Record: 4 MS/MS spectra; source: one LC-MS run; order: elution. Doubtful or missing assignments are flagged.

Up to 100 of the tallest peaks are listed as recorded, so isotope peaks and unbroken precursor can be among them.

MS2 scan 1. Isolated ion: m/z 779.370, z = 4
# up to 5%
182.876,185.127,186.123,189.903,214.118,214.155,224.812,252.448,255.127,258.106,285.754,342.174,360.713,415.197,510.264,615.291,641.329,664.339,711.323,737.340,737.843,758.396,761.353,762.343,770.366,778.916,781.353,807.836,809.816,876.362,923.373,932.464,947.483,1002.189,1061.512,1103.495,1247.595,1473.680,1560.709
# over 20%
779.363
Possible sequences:
1) KVGISSADASSTSYTVSPEWEWNSANGKR (60%)
Marked peaks: 932.464 y8+ | 737.340 y12++ | 1473.680 y12+ | 737.843 y12++ isotope | 1061.512 y9+ | 615.291 y10-H2O++ | 1560.709 y13+ | 1247.595 y10+ | 758.396 b8+ | 258.106 internal-ADA

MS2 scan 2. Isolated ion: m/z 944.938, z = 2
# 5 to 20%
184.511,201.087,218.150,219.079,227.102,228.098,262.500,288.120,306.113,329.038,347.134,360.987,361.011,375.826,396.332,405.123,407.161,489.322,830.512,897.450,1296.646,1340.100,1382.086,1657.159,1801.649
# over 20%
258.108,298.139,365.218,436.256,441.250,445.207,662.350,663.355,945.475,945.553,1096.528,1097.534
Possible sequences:
1) STGEAM(ox)SLAESFPEAFAK (90%)
Modified residues: oxidation on M6
Share of listed intensity explained: 45%
Protein: Carbamoyl-phosphate synthase, large subunit (carB2, Q8KC34)
Taxon: Chlorobaculum tepidum
Order taken from the database: S1-M6, S7-L8, A9-F12, P13-E14, A17-K18
Marked peaks: 662.350 y6+ | 663.355 y6+ isotope | 298.139 internal-PEA | 436.256 y4+ | 1096.528 y10+ | 365.218 y3+ | 1097.534 y10+ isotope | 258.108 internal-GEA | 445.207 internal-FPEA | 288.120 internal-TGE | 306.113 internal-AM(ox)S | 228.098 b3-H2O+ | 1296.646 y12+ | 218.150 y2+

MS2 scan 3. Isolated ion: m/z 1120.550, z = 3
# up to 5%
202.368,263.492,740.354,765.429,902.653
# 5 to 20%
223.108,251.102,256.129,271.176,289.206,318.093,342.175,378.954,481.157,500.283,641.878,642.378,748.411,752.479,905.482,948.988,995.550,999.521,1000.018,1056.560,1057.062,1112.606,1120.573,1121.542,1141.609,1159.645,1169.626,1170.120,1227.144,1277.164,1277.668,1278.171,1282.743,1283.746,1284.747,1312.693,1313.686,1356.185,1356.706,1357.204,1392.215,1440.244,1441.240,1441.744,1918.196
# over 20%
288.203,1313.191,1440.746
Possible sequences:
1) YSDDPASATNGGLITSGSGNPDLEVATLRPDLR (90%)
Modified residues: none
Share of listed intensity explained: 63%
Protein: Peptidyl-prolyl cis-trans isomerase SurA (surA, Q8KAA2)
Taxon: Chlorobaculum tepidum
Order taken from the database: Y1-S2, P5-A6, T9-N10, G17-D22, L23-R29, P30-D31, L32-R33
Marked peaks: 288.203 y2+ | 1313.191 y26++ isotope | 481.157 b4+ | 1170.120 y23++ isotope | 1277.668 y25++ isotope | 223.108 a2+ | 1278.171 y25++ 2nd isotope | 1277.164 y25++ | 1282.743 y11+ | 641.878 y11++ | 1283.746 y11+ isotope | 1313.686 y26++ 2nd isotope | 948.988 y18++ | 318.093 internal-SDD | 289.206 y2+ isotope | 251.102 b2+ | 999.521 y19++ | 1312.693 y26++ | 256.129 internal-PAS | 1169.626 y23++ | 905.482 y17++ | 342.175 internal-NGGL | 271.176 y2-NH3+ | 500.283 y4+ | 1356.185 y27++ | 642.378 y11++ isotope | 1112.606 y21++ | 1440.244 y29++ | 1284.747 y11+ 2nd isotope

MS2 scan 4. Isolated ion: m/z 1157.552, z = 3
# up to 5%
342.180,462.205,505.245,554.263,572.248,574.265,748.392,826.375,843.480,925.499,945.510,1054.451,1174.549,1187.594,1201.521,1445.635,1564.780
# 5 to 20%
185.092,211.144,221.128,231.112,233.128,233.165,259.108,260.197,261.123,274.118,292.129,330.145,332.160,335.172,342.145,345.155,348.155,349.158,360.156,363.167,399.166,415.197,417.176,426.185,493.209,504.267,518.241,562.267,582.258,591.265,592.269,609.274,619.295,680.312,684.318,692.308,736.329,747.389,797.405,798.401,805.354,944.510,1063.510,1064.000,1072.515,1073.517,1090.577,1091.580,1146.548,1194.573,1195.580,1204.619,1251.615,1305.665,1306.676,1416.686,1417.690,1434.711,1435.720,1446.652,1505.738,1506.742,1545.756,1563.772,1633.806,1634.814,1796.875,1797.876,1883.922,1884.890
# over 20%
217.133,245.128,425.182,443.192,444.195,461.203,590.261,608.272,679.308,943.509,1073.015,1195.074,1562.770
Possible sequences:
1) (pyro)-QFTTFAGSFIPFPYSYAGAETNFPVKDDEIK (99%)
Modified residues: cyclisation to pyroglutamate on the N-terminus
Share of listed intensity explained: 79%
Protein: Peptidyl-prolyl cis-trans isomerase, PpiC-type (CT0203, Q8KFW7)
Taxon: Chlorobaculum tepidum
Order taken from the database: Q1-F2, S8-I10, P11-F12, P13-S15, P24-V25, D28-E29, I30-K31
Marked peaks: 443.192 b4-H2O+ | 590.261 b5-H2O+ | 943.509 y8+ | 461.203 b4+ | 1073.015 y19++ isotope | 608.272 b5+ | 679.308 b6+ | 217.133 internal-PF-CO | 1562.770 y14+ | 245.128 internal-PF | 1195.074 y21++ isotope | 444.195 b4-H2O+ isotope | 944.510 y8+ isotope | 233.128 internal-PY-CO | 1563.772 y14+ isotope | 591.265 b5-H2O+ isotope | 1633.806 y15+ | 348.155 internal-PYS | 1090.577 y9+ | 747.389 y6+ | 1072.515 y19++ | 1073.517 y19++ 2nd isotope | 261.123 internal-PY | 1194.573 y21++ | 1195.580 y21++ 2nd isotope | 330.145 internal-PYS-H2O | 231.112 a2+ | 1634.814 y15+ isotope | 1305.665 y11+ | 1434.711 y12+ | 274.118 internal-GSF-H2O | 1306.676 y11+ isotope | 680.312 b6+ isotope | 609.274 b5+ isotope | 259.108 b2+ | 360.156 b3+ | 582.258 internal-PYSYA | 619.295 y5+ | 1091.580 y9+ isotope | 504.267 y4+ | 1204.619 y10+ | 342.145 b3-H2O+ | 345.155 internal-TNF-H2O | 736.329 b7+ | 805.354 b8-H2O+ | 592.269 b5-H2O+ 2nd isotope | 1063.510 y19-H2O++ | 292.129 internal-GSF | 1435.720 y12+ isotope | 260.197 y2+ | 1417.690 y12-NH3+ | 1796.875 y16+ | 1797.876 y16+ isotope | 684.318 internal-PVKDDE | 1505.738 y13+ | 1506.742 y13+ isotope | 332.160 a3+ | 363.167 internal-TNF | 211.144 internal-IP | 349.158 internal-PYS isotope | 1545.756 y14-NH3+ | 1187.594 y10-NH3+ | 1564.780 y14+ 2nd isotope | 925.499 y8-H2O+ | 945.510 y8+ 2nd isotope | 462.205 b4+ isotope | 748.392 y6+ isotope | 505.245 internal-PFPY | 342.180 internal-PFP

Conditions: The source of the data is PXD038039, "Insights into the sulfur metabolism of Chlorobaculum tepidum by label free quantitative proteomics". This one is from Chlorobaculum tepidum TLS. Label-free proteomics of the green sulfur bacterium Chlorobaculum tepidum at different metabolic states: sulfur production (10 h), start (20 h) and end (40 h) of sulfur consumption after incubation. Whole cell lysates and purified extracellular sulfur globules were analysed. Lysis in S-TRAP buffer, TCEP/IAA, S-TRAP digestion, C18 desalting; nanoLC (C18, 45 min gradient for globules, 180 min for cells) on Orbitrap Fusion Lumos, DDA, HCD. Recorded for this sample: material: whole cell lysate; time: 40 hours post incubation. The protease here was trypsin. Which fragmentation method? HCD.